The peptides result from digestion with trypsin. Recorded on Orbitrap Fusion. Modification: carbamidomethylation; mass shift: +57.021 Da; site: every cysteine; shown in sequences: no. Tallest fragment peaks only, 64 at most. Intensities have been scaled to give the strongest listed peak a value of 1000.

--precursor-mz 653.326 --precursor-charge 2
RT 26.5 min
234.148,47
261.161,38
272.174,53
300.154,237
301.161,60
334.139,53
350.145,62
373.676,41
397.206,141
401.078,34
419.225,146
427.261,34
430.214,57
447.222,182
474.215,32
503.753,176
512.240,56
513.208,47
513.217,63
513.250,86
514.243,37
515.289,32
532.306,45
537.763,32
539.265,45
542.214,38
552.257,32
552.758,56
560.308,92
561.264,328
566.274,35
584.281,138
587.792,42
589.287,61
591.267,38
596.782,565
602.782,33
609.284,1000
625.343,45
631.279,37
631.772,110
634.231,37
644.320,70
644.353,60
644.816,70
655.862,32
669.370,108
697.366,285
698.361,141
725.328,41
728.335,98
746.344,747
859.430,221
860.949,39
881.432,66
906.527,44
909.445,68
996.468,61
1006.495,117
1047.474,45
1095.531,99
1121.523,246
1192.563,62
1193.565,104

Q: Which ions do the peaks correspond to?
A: {"234.15": "y2", "397.21": "y3", "512.24": "y4", "609.28": "y5", "746.34": "y6", "373.68": "y6++", "859.43": "y7", "430.21": "y7++", "1006.50": "y8", "503.75": "y8++", "1121.52": "y9", "561.26": "y9++", "1192.56": "y10", "596.78": "y10++", "300.15": "b3", "447.22": "b4", "560.31": "b5", "697.37": "b6", "909.45": "b8", "591.27": "y5-H2O", "728.34": "y6-H2O", "552.26": "y9-H2O++", "552.76": "y9-NH3++", "419.23": "a4", "669.37": "a6", "644.32": "precursor-H2O++", "644.82": "precursor-NH3++", "261.16": "internal FI", "334.14": "internal ADF", "350.15": "internal HPD", "513.21": "internal HPDY"}

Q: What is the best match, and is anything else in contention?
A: IADFIHPDYSK
Certainty: 0.99

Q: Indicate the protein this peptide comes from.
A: Diacylglycerol kinase (ATP) (dgkA, A0AAC9CZ37, Flavobacterium anhuiense), residues 81 to 91 (not unique: other genes encoding it, 1).

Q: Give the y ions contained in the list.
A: y2, y3, y4, y5, y6, y7, y8, y9 and y10.

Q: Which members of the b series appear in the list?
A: b3, b4, b5, b6 and b8.

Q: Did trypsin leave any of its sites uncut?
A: Count: 0.